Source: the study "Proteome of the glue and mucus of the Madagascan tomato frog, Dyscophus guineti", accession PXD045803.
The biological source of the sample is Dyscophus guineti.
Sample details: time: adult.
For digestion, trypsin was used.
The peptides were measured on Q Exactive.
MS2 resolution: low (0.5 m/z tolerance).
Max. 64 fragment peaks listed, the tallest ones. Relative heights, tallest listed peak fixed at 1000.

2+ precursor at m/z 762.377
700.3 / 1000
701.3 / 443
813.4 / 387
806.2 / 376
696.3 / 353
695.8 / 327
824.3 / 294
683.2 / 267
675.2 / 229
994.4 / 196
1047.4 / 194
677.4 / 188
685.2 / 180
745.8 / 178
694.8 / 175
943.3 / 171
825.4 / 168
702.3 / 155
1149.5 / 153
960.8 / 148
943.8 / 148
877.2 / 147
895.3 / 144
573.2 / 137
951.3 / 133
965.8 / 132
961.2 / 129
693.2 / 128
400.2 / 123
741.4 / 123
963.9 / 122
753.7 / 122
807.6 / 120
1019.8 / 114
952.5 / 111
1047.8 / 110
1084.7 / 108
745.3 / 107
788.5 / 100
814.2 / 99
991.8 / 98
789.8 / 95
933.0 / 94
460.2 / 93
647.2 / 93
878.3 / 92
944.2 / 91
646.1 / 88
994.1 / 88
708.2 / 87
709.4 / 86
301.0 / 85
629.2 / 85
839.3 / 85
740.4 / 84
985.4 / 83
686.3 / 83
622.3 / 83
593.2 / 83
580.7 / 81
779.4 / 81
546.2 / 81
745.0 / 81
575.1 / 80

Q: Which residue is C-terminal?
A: Lysine, symbol K.

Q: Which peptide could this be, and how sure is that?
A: EFVTSFLPNNNNK, 99%

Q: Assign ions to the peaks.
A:
b5-H2O	546.2
b6-H2O	693.2
y6	700.3
y6 M+1	701.3
y7	813.4
y7 M+1	814.2
b7	824.3
b7 M+1	825.4
y9	1047.4
b10	1149.5

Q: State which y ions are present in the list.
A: y6, y7 and y9.